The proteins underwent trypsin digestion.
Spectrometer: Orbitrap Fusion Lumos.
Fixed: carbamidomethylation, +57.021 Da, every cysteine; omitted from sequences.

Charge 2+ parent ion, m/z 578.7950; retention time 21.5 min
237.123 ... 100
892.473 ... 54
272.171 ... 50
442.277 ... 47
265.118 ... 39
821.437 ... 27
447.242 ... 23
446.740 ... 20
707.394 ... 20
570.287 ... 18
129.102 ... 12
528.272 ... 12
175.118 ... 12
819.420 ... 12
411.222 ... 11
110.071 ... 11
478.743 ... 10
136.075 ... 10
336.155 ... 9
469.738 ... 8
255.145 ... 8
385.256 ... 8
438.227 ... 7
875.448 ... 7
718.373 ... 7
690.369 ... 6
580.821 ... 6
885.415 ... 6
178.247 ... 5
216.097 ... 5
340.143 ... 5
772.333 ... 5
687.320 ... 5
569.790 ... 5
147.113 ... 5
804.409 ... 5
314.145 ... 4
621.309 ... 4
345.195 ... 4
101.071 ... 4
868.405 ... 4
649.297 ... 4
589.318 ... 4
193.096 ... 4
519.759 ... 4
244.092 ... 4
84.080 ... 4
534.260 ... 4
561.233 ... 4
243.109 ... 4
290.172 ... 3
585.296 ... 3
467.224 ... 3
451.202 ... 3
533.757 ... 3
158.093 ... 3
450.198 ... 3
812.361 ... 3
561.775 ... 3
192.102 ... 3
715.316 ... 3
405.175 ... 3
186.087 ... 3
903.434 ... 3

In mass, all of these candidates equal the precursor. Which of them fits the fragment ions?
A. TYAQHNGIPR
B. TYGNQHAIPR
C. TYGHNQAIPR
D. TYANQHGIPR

Choice D, TYANQHGIPR. Matched b and y ions per candidate: 14 for A, 9 for B, 9 for C and 17 for D.

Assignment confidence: 0.99
Matched peaks: 101.07 = imm. Q, 110.07 = imm. H, 136.08 = imm. Y, 158.09 = y(1)-NH3, 175.12 = y(1), 186.09 = AN internal, 237.12 = a(2), 243.11 = NQ internal, 255.15 = y(2)-NH3, 265.12 = b(2), 272.17 = y(2), 290.17 = y(5)^2+, 314.15 = ANQ internal, 336.16 = b(3), 385.26 = y(3), 411.22 = y(7)^2+, 438.23 = y(8)-NH3^2+, 442.28 = y(4), 446.74 = y(8)^2+, 450.20 = b(4), 451.20 = ANQH internal, 519.76 = y(9)-NH3^2+, 528.27 = y(9)^2+, 561.23 = b(5)-NH3, 569.79 = p-H2O^2+, 570.29 = p-NH3^2+, 687.32 = a(6), 690.37 = y(6)-NH3, 707.39 = y(6), 715.32 = b(6), 772.33 = b(7), 804.41 = y(7)-NH3, 821.44 = y(7), 875.45 = y(8)-NH3, 885.42 = b(8), 892.47 = y(8)